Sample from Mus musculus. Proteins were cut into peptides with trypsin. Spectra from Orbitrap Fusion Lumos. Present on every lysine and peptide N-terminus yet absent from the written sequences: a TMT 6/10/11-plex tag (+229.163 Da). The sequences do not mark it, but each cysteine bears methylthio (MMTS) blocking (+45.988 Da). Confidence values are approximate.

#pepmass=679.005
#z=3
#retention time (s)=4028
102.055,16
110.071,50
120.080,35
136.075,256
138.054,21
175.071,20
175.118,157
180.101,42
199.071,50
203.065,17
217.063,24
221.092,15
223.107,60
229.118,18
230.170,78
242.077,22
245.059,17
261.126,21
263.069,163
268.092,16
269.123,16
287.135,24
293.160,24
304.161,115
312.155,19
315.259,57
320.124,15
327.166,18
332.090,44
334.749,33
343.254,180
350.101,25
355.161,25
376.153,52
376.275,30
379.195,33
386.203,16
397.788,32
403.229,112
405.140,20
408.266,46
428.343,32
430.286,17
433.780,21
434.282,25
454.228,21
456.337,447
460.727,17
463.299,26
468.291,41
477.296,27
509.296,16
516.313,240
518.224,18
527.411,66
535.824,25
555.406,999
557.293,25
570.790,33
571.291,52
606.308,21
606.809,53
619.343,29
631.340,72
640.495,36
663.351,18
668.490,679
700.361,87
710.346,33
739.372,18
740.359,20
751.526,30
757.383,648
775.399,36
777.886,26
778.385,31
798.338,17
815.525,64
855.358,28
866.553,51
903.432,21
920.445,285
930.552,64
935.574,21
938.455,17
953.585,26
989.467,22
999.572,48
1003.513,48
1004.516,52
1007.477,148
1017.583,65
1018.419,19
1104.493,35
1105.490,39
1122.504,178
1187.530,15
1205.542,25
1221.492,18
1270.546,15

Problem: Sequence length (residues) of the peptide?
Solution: 15 amino acid residues.

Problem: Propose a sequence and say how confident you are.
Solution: IIVIM(ox)DSYGS(ph)DLVER (99%)

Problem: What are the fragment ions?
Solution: y1 175.118; y2 304.161; y3 403.229; y4 516.313; y5 631.340; y6 798.338; y7 855.358; y8 1018.419; b1 343.254; b2 456.337; b3 555.406; b4 668.490; b5 815.525; b6 930.552; b7 1017.583; y2-NH3 287.135; y3-NH3 386.203; y6-H3PO4 700.361; y7-H3PO4 757.383; y7-H3PO4 2+ 379.195; y8-H3PO4 920.445; y8-H3PO4 2+ 460.727; y9-H3PO4 1007.477; y10-H3PO4 1122.504; b5-CH4SO 751.526; b6-CH4SO 866.553; b7-CH4SO 953.585; b7-H2O 999.572; a1 315.259; a2 428.343; a3 527.411; a4 640.495; int DS-CO 175.071; int DS 203.065; int YG 221.092; int DL 229.118; int IM(ox) 261.126; int M(ox)D 263.069; int M(ox)DS-H2O 332.090; int M(ox)DS 350.101; int IM(ox)D 376.153; immonium E 102.055; immonium Y 136.075; tag ion 230.170

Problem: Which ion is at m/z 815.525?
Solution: The ion observed at m/z 815.525 is b5. It represents the first 5 residues (IIVIM), charge 1+.